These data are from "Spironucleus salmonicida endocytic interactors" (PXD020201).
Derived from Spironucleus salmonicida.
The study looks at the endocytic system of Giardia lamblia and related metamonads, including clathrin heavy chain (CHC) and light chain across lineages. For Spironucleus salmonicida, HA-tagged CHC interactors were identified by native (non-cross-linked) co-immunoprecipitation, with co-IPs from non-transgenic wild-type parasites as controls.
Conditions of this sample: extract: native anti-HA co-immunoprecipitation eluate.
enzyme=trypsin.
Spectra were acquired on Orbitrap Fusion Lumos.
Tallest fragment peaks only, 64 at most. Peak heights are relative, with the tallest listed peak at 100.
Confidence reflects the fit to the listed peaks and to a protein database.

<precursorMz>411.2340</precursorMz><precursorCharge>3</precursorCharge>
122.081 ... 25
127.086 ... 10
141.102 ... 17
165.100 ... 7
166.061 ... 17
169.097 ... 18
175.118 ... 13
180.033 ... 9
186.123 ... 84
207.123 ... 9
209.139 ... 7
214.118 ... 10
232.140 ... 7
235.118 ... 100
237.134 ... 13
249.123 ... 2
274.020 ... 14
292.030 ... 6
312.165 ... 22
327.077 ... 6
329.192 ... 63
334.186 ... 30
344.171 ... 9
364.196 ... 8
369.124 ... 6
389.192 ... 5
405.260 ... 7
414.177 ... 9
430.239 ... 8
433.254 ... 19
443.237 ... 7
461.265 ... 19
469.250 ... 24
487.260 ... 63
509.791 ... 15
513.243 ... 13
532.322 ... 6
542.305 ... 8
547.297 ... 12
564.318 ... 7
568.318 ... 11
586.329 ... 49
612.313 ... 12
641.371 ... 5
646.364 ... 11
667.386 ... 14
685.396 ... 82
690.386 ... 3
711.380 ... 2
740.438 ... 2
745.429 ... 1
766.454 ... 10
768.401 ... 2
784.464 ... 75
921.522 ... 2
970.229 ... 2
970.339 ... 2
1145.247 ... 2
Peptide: NVPHVVVGTPGR (confidence 0.99)
PTMs: none
Chemical formula: C54H90N18O15
Calculated mass: 1230.6833 Da
Error: -2.5 ppm
Explained intensity: 77%
Measured neutral mass: 1230.680 Da
Annotation:
165.100: y3(2+)
175.118: y1
186.123: a2
207.123: internal PH-CO
209.139: internal HV-CO
214.118: b2
232.140: y2
235.118: internal PH
237.134: internal HV
312.165: y3-NH3
329.192: y3
334.186: internal VPH
430.239: y4
433.254: internal VPHV
461.265: y9(2+)
469.250: y5-H2O
487.260: y5
509.791: y10(2+)
532.322: internal PHVVV
547.297: b5
568.318: y6-H2O
586.329: y6
646.364: b6
667.386: y7-H2O
685.396: y7
745.429: b7
766.454: y8-H2O
784.464: y8
921.522: y9